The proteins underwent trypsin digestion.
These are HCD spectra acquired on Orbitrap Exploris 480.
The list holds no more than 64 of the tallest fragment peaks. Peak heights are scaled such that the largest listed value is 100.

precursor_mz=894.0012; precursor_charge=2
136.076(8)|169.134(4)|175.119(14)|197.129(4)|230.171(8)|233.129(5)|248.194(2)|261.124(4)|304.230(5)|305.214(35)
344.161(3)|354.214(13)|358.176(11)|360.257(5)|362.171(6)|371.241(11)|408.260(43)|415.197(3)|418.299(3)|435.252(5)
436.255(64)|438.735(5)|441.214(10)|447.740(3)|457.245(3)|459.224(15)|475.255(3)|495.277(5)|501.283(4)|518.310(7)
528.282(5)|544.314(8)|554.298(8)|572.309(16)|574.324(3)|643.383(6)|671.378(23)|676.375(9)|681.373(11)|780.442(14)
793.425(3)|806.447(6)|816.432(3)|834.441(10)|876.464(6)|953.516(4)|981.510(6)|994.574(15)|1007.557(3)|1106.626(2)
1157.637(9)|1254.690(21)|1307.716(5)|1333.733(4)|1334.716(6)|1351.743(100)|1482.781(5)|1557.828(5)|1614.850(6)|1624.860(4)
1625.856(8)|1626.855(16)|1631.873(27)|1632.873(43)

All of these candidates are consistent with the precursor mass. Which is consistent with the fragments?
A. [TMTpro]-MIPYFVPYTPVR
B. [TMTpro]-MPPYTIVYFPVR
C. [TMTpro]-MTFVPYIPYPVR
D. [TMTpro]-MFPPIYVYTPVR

Answer B: [TMTpro]-MPPYTIVYFPVR. Counting the matched b and y ions gives 5 for A, 14 for B, 5 for C and 5 for D.

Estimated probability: 99%
Fragment matches:
y1+ +R: 175.119
y3+ +PV: 371.241
y4+ +F: 518.310
y5+ +Y: 681.373
y6+ +V: 780.442
y8+ +TI: 994.574
y9+ +Y: 1157.637
y10+ +P: 1254.690
y11+ +P: 1351.743
y11++: 676.375
b1+ +[TMTpro]-M: 436.255
b4+ +PPY: 793.425
b6+ +TI: 1007.557
b7+ +V: 1106.626
y3-NH3+: 354.214
y4-NH3+: 501.283
y11-H2O+: 1333.733
y11-NH3+: 1334.716
b5-H2O+: 876.464
a1+: 408.260
PV-CO internal: 169.134
PV internal: 197.129
PY-CO internal: 233.129
PY internal: 261.124
PYT-H2O internal: 344.161
PPY internal: 358.176
PYT internal: 362.171
PPYT internal: 459.224
PYTI internal: 475.255
PPYTI internal: 572.309
PYTIV internal: 574.324
PPYTIV internal: 671.378
imm Y: 136.076
cleaved tag: 305.214